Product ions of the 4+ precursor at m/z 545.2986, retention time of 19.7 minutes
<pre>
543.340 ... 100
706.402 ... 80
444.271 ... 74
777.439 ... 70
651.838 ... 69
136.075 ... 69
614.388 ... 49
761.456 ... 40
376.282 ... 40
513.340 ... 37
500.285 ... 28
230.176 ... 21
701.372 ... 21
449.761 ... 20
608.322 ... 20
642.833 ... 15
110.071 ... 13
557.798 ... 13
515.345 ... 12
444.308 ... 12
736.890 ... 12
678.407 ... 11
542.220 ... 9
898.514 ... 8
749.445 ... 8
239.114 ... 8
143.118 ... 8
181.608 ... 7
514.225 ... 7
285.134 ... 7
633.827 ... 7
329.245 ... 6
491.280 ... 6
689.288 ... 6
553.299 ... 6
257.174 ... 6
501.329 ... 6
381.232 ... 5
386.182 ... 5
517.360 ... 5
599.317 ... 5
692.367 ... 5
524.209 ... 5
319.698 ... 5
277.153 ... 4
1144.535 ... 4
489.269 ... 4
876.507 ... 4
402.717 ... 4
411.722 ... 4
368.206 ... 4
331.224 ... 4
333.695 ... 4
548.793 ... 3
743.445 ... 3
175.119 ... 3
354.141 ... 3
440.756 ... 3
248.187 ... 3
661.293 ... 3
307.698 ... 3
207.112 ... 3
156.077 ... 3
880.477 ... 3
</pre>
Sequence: [+229.1629]-VDVYAVSTDTHFTHK[+229.1629], 0.99
Calculated monoisotopic mass: 2177.1523 Da
Cleavages seen: 14 of 14
Protein match: Alkyl hydroperoxide reductase C (ahpC, P0AE10)
Residues: 66-80
Organism: Escherichia coli
Peptide ends: one end was not made by the enzyme
What each peak is:
<pre>
543.340 ... 100 b3
706.402 ... 80 b4
444.271 ... 74 b2
777.439 ... 70 b5
651.838 ... 69 y9^2
136.075 ... 69 Imm-Y
614.388 ... 49 y3
761.456 ... 40 y4
376.282 ... 40 y1
513.340 ... 37 y2
500.285 ... 28 y6^2
230.176 ... 21 none
701.372 ... 21 y10^2
449.761 ... 20 y5^2
608.322 ... 20 y8^2
642.833 ... 15 y9-H2O^2
110.071 ... 13 Imm-H
557.798 ... 13 y7^2
515.345 ... 12 a3
444.308 ... 12 none
736.890 ... 12 y11^2
678.407 ... 11 a4
542.220 ... 9 none
898.514 ... 8 y5
749.445 ... 8 a5
239.114 ... 8 int. TH
143.118 ... 8 none
181.608 ... 7 none
514.225 ... 7 none
285.134 ... 7 int. HF
633.827 ... 7 none
329.245 ... 6 b1
491.280 ... 6 y6-H2O^2
689.288 ... 6 none
553.299 ... 6 none
257.174 ... 6 y2^2
501.329 ... 6 none
381.232 ... 5 y4^2
386.182 ... 5 int. THF
517.360 ... 5 none
599.317 ... 5 y8-H2O^2
692.367 ... 5 y10-H2O^2
524.209 ... 5 none
319.698 ... 5 none
277.153 ... 4 none
1144.535 ... 4 none
489.269 ... 4 none
876.507 ... 4 b6
402.717 ... 4 none
411.722 ... 4 none
368.206 ... 4 none
331.224 ... 4 none
333.695 ... 4 none
548.793 ... 3 y7-H2O^2
743.445 ... 3 y4-H2O
175.119 ... 3 none
354.141 ... 3 int. DTH
440.756 ... 3 y5-H2O^2
248.187 ... 3 none
661.293 ... 3 none
307.698 ... 3 y3^2
207.112 ... 3 none
156.077 ... 3 none
880.477 ... 3 none
</pre>

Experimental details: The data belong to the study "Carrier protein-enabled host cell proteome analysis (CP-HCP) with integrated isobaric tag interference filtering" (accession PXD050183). The sample was prepared from Escherichia coli. Recorded for this sample: strain: DH5-alpha; material: cell lysate digest; medium: LB broth. The digestion used trypsin. The fragmentation method was HCD, and the measurements were made on Orbitrap Fusion.